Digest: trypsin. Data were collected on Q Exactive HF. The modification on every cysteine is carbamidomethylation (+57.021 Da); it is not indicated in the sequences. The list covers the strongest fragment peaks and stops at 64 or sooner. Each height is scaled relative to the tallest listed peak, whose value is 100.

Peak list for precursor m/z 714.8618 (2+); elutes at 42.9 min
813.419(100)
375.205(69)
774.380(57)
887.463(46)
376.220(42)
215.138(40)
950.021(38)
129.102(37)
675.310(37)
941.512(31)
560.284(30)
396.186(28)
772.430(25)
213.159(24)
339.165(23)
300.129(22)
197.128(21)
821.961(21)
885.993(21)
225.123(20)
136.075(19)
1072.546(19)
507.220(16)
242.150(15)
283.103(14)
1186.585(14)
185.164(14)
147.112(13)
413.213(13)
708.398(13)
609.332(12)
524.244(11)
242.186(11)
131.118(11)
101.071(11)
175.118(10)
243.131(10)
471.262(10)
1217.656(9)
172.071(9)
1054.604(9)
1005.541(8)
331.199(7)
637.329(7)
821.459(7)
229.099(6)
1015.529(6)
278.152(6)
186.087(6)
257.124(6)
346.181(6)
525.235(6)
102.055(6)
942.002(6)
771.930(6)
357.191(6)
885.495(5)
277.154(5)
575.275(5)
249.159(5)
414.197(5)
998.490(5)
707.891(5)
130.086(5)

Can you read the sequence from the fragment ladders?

Neutral mass 1427.709 Da (precursor m/z 714.8618, 2+).

Reading from the C-terminal end, the y series starts at water plus a proton (19.018):
y1 147.112: +128.094 = K
y2 278.152: +131.040 = M
y3 375.205: +97.053 = P
y5 560.284: +185.079 = a gap that fits A + N, or G + Q (order open)
y6 675.310: +115.026 = D
y7 774.380: +99.070 = V
y8 887.463: +113.083 = L/I
y9 1015.529: +128.066 = Q
y10 1072.546: +57.017 = G
y11 1186.585: +114.039 = N
From the last y ion up to MH+: 242.13 = a gap that fits E + L/I, or K + N (order open)

b-ion series, N-terminus onward, starting at 1.007 (a proton):
b2 243.131: +242.124 = a gap that fits E + L/I, or K + N (order open)
b4 414.197: +171.066 = a gap that fits G + N (order open)

Combined: <242.124>NGQLVD<185.079>PMK. These steps give only the mass of each gap. L is written for L/I.

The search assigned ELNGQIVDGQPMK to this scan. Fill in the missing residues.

- EL: calculated 242.127, observed 242.124
- GQ: calculated 185.080, observed 185.079
Peptide mass: 1427.708 Da (calculated).

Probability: 0.99
Annotation: 101.071 immonium Q; 102.055 a1; 129.102 y1-H2O; 130.086 y1-NH3; 147.112 y1; 172.071 int. NG; 185.164 int. IV-CO; 186.087 int. GQ; 213.159 int. IV; 215.138 a2; 225.123 b2-H2O; 229.099 int. PM; 242.150 int. QI; 243.131 b2; 278.152 y2; 300.129 int. NGQ; 339.165 b3-H2O; 357.191 y3-H2O; 375.205 y3; 396.186 b4-H2O; 413.213 int. LNGQ; 414.197 b4; 524.244 b5-H2O; 560.284 y5; 637.329 b6-H2O; 675.310 y6; 774.380 y7; 887.463 y8; 998.490 y9-NH3; 1015.529 y9; 1072.546 y10; 1186.585 y11